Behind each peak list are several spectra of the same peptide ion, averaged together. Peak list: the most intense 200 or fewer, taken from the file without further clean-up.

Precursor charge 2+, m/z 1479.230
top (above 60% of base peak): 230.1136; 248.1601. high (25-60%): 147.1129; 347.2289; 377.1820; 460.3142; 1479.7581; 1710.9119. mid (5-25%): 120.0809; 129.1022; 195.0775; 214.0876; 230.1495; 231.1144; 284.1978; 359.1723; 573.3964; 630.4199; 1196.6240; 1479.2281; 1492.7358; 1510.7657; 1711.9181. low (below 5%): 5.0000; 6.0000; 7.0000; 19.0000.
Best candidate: TQFM(ox)GPEGVANVSLSNIAGESAEGLLVTK and a sodium ion in place of a proton (+21.982 Da), position not fixed by the fragments 80%; TQFMGP(ox)EGVANVSLSNIAGESAEGLLVTK with a sodium ion in place of a proton (+21.982 Da); the site is not settled 5%
The peaks do not settle the modification site.
Protein: Leu/Ile/Val-binding protein (livJ, P0AD96)
Residues: 243-271
Identified fragments (first sequence): y1 at 147.11; y2 at 248.16; y3 at 347.23; y4 at 460.31; y5 at 573.40; y6 at 630.42; y12 at 1196.62; y15 at 1510.77; b2 at 230.11; b3 at 377.18; y1-H2O at 129.10; y2-H2O at 230.15; b3-H2O at 359.17; precursor++ at 1479.23; internal GLL at 284.20; immonium F at 120.08; b2 13C at 231.11

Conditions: The material is from Escherichia coli. The method of fragmentation was HCD.